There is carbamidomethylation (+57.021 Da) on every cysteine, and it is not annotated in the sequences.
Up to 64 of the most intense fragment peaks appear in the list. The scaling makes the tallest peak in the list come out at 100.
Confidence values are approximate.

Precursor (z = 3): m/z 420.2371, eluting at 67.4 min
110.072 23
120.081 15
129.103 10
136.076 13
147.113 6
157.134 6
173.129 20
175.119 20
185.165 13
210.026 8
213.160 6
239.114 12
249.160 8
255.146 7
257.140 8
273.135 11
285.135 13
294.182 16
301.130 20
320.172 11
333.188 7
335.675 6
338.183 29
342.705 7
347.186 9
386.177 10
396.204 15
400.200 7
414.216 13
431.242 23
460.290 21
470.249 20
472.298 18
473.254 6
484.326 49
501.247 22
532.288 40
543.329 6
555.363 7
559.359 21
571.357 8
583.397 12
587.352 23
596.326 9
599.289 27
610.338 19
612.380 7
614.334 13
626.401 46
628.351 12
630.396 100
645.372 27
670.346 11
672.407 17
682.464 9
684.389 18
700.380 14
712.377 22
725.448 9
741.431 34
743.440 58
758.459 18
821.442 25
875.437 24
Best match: TVHYILTHFK
Estimated confidence: 0.99
Close rivals: none
Modified residues: none
Formula: C61H91N15O14
Mass error: +2.0 ppm
Intensity explained: 32%
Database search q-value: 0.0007
Observed mass: 1257.689 Da
Stretches of unproven order: T1-H3
Peak identities: 110.072 = immonium H; 120.081 = immonium F; 129.103 = y1-H2O; 136.076 = immonium Y; 147.113 = y1; 173.129 = a2; 294.182 = y2; 320.172 = b3-H2O; 338.183 = b3; 400.200 = VHY internal; 414.216 = y3-NH3; 431.242 = y3; 473.254 = a4; 501.247 = b4; 532.288 = y4; 596.326 = b5-H2O; 614.334 = b5; 628.351 = y5-NH3; 645.372 = y5; 741.431 = y6-NH3; 758.459 = y6

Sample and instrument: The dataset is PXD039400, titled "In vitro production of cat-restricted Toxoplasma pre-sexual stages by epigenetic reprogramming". The study covers Homo sapiens and Toxoplasma gondii RH. Experimental condition: strain: RH AP2XII-1 mAID / AP2XI-2 mAID; material: infected human foreskin fibroblast cells; genotype: AP2XII-1 and AP2XI-2 conditional double knockdown (auxin-inducible degron); treatment: indole-3-acetic acid (AP2 depletion); time: 48 h; medium: DMEM with 10% fetal bovine serum. Enzymatic digestion was performed using trypsin. The instrument used was Q Exactive HF.